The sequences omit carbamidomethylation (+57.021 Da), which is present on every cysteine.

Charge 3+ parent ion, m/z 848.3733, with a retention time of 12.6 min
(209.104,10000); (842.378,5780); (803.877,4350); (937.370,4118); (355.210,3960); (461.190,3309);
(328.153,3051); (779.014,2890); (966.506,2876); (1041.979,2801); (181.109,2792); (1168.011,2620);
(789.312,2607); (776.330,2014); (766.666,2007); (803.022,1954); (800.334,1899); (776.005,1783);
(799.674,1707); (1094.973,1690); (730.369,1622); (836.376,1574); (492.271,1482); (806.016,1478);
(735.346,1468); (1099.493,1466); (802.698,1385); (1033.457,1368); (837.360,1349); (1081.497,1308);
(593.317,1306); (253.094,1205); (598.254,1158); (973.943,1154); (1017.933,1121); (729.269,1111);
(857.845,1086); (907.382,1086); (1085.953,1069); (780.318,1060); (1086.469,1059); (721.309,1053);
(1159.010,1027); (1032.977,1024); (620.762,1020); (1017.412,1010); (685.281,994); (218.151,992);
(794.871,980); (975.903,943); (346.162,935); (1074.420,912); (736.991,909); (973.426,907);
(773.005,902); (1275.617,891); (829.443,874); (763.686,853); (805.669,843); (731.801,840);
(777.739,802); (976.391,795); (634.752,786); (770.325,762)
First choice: HAHDHSHDHGHGHDHVHTHHAK, 0.99
Mods: none
Formula: C106H143N45O31
Mass error: -0.6 ppm
Share of listed intensity explained: 73%
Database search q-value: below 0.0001
Source protein: Cystatin fetuin-B-type domain-containing protein (A0A8P4G3X5)
Residues whose order the peaks leave open: H1-A2, H7-D8, G10-H11, G12-H13, A21-K22
Annotation:
(209.104,10000) (b2+); (842.378,5780) (precursor-H2O+++); (803.877,4350) (y14++); (937.370,4118) (b8+); (355.210,3960) (y3+); (461.190,3309) (b4+);
(328.153,3051) (b3-H2O+); (779.014,2890) (y20+++); (966.506,2876) (y8+); (1041.979,2801) (y18++); (181.109,2792) (a2+); (1168.011,2620) (y20++);
(789.312,2607) (b14++); (776.330,2014) (?); (766.666,2007) (?); (803.022,1954) (?); (800.334,1899) (?); (776.005,1783) (?);
(799.674,1707) (?); (1094.973,1690) (b19++); (730.369,1622) (y6+); (836.376,1574) (?); (492.271,1482) (y4+); (806.016,1478) (?);
(735.346,1468) (y13++); (1099.493,1466) (y19++); (802.698,1385) (?); (1033.457,1368) (y18-NH3++); (837.360,1349) (?); (1081.497,1308) (?);
(593.317,1306) (y5+); (253.094,1205) (int. HD); (598.254,1158) (b5+); (973.943,1154) (?); (1017.933,1121) (?); (729.269,1111) (?);
(857.845,1086) (b15++); (907.382,1086) (b16++); (1085.953,1069) (b19-H2O++); (780.318,1060) (b14-H2O++); (1086.469,1059) (?); (721.309,1053) (?);
(1159.010,1027) (y20-H2O++); (1032.977,1024) (y18-H2O++); (620.762,1020) (?); (1017.412,1010) (b18-H2O++); (685.281,994) (b6+); (218.151,992) (y2+);
(794.871,980) (y14-H2O++); (975.903,943) (b17++); (346.162,935) (b3+); (1074.420,912) (b9+); (736.991,909) (?); (973.426,907) (y17++);
(773.005,902) (?); (1275.617,891) (y11+); (829.443,874) (y7+); (763.686,853) (?); (805.669,843) (?); (731.801,840) (b13++);
(777.739,802) (?); (976.391,795) (?); (634.752,786) (b11++); (770.325,762) (?)

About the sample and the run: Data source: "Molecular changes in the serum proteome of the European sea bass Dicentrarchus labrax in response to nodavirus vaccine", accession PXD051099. Source organism: Dicentrarchus labrax. Recorded for this sample: material: blood serum. Proteolytic enzyme: trypsin. For these measurements the instrument was Orbitrap Exploris 480.